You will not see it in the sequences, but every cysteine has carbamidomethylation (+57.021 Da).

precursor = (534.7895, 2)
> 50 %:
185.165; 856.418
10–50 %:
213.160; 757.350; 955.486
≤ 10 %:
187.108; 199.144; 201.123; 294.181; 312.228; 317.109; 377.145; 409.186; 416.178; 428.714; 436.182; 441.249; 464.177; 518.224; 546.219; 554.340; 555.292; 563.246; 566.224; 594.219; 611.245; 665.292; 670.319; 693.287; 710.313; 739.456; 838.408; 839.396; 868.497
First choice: LVVSDNFFK (confidence 99%)
Monoisotopic mass: 1067.5651 Da
Intensity explained: 91%
Protein: Vacuolar protein sorting/targeting protein 10 (CTHT_0009300, G0S0A2)
Taxon: Chaetomium thermophilum
Precursor neutral mass: 1067.564 Da
Peak identities:
294.18  y2
441.25  y3
555.29  y4
670.32  y5
757.35  y6
856.42  y7
428.71  y7^2
955.49  y8
213.16  b2
312.23  b3
838.41  y7-H2O
839.40  y7-NH3
185.17  a2
187.11  int(VS)
199.14  int(VV)
317.11  int(SDN)
377.15  int(DNF)
409.19  int(NFF)
416.18  int(VSDN)
464.18  int(SDNF)

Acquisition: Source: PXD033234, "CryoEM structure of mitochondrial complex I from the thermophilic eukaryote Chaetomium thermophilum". The sample material stems from Thermochaetoides thermophila. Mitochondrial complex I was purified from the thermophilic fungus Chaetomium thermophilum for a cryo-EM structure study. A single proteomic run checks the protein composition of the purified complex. Conditions of this sample: material: purified mitochondrial complex I. Proteins were proteolysed with trypsin. The mass spectrometer used was Orbitrap Fusion Lumos, with HCD as the fragmentation method.